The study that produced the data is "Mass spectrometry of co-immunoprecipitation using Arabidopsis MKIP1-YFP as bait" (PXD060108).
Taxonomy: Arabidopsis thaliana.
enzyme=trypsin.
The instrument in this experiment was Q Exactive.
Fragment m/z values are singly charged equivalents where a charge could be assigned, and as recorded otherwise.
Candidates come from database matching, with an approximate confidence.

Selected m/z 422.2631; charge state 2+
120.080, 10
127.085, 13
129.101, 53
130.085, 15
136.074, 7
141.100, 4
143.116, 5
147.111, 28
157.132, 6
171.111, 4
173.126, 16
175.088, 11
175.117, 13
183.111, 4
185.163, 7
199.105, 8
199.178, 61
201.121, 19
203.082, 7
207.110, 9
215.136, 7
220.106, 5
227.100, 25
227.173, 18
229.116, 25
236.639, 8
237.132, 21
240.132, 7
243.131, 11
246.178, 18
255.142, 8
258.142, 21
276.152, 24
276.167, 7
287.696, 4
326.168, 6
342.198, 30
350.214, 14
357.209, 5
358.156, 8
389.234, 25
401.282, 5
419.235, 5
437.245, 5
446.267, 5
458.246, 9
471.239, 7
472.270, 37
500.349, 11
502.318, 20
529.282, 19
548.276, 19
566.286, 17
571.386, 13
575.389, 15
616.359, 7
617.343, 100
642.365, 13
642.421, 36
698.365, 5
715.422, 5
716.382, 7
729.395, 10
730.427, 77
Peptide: ILDLIEK (65%) / ILDILEK (25%)
These differ only by I and L, which have the same mass.
Observed mass: 842.512 Da
Peak annotations for the leading candidate: 147.111 = y1; 276.152 = y2; 389.234 = y3; 502.318 = y4; 617.343 = y5; 730.427 = y6; 227.173 = b2; 342.198 = b3; 129.101 = y1-H2O; 130.085 = y1-NH3; 258.142 = y2-H2O; 199.178 = a2; 201.121 = internal-LD-CO; 215.136 = internal-IE-CO; 229.116 = internal-LD; 243.131 = internal-IE; 471.239 = internal-DLIE